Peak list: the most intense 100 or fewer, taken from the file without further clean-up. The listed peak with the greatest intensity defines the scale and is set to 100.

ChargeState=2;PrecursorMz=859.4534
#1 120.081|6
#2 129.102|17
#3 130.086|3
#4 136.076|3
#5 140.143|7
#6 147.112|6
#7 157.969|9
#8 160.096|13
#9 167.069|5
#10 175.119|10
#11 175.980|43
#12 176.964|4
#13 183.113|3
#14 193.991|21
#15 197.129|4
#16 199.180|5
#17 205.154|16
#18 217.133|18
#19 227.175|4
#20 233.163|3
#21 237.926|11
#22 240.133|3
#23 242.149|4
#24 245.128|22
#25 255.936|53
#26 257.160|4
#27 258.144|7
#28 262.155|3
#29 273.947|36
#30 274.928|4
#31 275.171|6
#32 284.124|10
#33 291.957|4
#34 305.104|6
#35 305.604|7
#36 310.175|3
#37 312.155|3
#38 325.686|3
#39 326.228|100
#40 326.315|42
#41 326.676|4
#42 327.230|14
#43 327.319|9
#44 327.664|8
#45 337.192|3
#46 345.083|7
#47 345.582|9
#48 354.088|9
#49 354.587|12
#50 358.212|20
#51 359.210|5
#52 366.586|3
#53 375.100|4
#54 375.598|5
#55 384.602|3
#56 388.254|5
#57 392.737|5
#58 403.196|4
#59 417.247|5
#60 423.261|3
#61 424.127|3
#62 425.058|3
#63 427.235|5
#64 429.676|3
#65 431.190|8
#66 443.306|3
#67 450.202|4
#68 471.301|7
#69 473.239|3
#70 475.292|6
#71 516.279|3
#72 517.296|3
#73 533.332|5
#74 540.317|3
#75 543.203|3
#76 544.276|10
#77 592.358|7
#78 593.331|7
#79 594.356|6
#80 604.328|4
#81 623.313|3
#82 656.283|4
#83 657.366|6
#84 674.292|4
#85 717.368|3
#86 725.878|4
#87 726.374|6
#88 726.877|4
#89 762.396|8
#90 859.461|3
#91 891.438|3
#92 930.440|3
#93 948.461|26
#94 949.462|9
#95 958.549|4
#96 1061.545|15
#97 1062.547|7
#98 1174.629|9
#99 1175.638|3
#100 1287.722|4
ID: DAPFLLIGEGTSEIQK (confidence 99%)
Calculated monoisotopic mass: 1716.8934 Da
Explained intensity: 20%
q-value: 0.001
Protein: Acyl-CoA dehydrogenase (MSMEI_2156, I7G5Z0)
Taxon: Mycolicibacterium smegmatis
Stretches of unproven order: D1-P3, G10-T11
Explained peaks: 948.461 y9+, 129.102 y1-H2O+, 1061.545 y10+, 544.276 b5+, 284.124 b3+, 1174.629 y11+, 949.462 y9+ isotope, 431.190 b4+, 762.396 y7+, 258.144 y2-NH3+, 1062.547 y10+ isotope, 147.112 y1+, 120.081 imm(F), 275.171 y2+, 388.254 y3+, 604.328 y5+, 403.196 a4+, 257.160 y2-H2O+, 1287.722 y12+, 891.438 y8+, 517.296 y4+, 516.279 a5+, 1175.638 y11+ isotope, 130.086 y1-NH3+

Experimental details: Species sampled: Mycolicibacterium smegmatis MC2 155. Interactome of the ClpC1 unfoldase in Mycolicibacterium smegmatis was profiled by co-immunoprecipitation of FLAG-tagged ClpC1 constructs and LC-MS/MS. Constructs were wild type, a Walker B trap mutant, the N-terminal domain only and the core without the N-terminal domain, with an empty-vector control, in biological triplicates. Sample conditions: strain: MC2155; treatment: anti-FLAG co-immunoprecipitation. The protease here was trypsin. The mass spectrometer used for acquisition was Q Exactive.